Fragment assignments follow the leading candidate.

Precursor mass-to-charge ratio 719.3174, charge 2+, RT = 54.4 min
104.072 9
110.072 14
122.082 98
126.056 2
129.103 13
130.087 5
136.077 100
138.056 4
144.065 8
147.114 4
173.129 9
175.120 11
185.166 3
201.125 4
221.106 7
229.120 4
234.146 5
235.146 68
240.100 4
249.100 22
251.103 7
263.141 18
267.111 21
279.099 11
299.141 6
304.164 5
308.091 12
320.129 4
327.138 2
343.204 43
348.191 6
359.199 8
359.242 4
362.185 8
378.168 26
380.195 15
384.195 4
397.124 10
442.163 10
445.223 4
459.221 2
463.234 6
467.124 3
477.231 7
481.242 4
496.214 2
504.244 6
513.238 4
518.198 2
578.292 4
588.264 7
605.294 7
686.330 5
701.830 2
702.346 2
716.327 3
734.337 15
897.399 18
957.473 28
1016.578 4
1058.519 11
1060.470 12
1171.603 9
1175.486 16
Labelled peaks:
y1: 147.11
y2: 234.15
y3: 348.19
y4: 477.23
y5: 605.29
y6: 734.34
y7: 897.40
y8: 1060.47
y9: 1175.49
b2: 263.14
b3: 378.17
y1-H2O: 129.10
y1-NH3: 130.09
y4-H2O: 459.22
y5-NH3: 588.26
y6-H2O: 716.33
a2: 235.15
YD-CO internal: 251.10
YD internal: 279.10
YY-CO internal: 299.14
YY internal: 327.14
YDY internal: 442.16
immonium Y: 136.08
Sequences that fit:
1) VYDYYEQENSK (99%)
Modifications: none; Intensity explained: 46%; Precursor neutral mass: 1436.620 Da; Order taken from the database: V1-Y2
Probable co-eluting peptide: EHLTPQIDAEER, 2+, precursor 719.36. Ions: y1 175.12, b2 267.11, y2 304.16, b3 380.20, b4 481.24, y4 504.24, y8 957.47, y9 1058.52, y10 1171.60

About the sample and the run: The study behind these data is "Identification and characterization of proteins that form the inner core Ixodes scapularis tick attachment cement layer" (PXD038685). Organisms in this study: Ixodes scapularis and Oryctolagus cuniculus. Sample details: extract: urea protein extract, trypsin digest. The protease used was trypsin. The instrument in this experiment was Q Exactive HF.